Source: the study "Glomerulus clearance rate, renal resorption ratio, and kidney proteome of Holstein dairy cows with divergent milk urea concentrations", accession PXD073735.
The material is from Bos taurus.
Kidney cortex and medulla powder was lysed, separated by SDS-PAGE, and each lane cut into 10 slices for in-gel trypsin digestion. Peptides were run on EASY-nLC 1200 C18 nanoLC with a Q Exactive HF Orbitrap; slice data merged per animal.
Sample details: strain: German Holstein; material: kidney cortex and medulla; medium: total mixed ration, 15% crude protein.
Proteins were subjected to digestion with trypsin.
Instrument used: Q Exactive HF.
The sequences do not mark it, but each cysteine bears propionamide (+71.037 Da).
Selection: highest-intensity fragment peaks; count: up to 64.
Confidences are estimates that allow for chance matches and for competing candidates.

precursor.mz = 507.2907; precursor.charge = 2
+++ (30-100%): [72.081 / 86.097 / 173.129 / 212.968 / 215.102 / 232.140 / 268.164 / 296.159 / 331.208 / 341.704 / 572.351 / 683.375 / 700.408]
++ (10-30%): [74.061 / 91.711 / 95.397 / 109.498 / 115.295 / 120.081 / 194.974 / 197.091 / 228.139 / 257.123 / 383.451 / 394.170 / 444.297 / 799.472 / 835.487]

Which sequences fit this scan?
[Acetyl]-ATVQQLVGR, probability 99%

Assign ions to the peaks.
y2 at 232.14, y3 at 331.21, y4 at 444.30, y5 at 572.35, y6 at 700.41, y7 at 799.47, b2 at 215.10, b6 at 683.38, b2-18 at 197.09, b3-18 at 296.16, int. QQ at 257.12, imm V at 72.08, imm T at 74.06, imm L/I at 86.10

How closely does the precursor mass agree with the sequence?
The calculated m/z is 507.2905, so the error is +0.3 ppm.